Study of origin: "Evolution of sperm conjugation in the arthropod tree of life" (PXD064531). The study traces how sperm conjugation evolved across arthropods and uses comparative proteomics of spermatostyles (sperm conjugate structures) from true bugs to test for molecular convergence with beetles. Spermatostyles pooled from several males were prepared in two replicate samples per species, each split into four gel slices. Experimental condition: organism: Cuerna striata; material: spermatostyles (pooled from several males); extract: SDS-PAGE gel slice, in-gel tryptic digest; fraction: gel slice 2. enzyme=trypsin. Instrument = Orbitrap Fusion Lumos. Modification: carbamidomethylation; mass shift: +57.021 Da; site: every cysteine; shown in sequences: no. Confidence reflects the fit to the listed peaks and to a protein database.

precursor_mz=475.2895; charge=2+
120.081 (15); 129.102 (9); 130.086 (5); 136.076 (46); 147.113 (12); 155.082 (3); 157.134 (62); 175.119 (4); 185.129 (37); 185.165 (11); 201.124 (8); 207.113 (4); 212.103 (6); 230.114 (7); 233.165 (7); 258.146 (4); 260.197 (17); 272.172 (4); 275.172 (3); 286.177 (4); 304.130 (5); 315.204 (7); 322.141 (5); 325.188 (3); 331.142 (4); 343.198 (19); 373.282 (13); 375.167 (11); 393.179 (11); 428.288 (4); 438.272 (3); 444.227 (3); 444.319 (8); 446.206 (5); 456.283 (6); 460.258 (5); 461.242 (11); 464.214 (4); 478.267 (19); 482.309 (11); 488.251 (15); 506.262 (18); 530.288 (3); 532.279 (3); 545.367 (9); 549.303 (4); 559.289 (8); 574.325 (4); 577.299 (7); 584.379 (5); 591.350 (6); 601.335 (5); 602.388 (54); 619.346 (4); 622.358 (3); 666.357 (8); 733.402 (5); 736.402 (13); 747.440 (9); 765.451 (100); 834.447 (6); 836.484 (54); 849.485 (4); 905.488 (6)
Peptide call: LAYGTALIK, probability 99%
Mods: none
Molecular formula: C45H76N10O12
Monoisotopic mass: 948.5644 Da
Share of listed intensity explained: 73%
Cleavages seen: 8 of 8
Measured neutral mass: 948.564 Da
Order taken from the database: none
Ions assigned:
y1-H2O: 129.102
y1-NH3: 130.086
immonium Y: 136.076
y1: 147.113
a2: 157.134
b2: 185.129
int(GTA-H2O): 212.103
int(GTA): 230.114
y2: 260.197
int(TAL): 286.177
int(YGT-H2O): 304.130
int(YGT): 322.141
int(GTAL): 343.198
y3: 373.282
int(AYGT): 393.179
y4: 444.319
a5: 478.267
b5-H2O: 488.251
b5: 506.262
y5: 545.367
a6: 549.303
b6-H2O: 559.289
b6: 577.299
y6-H2O: 584.379
y6: 602.388
y7-H2O: 747.440
y7: 765.451
y8: 836.484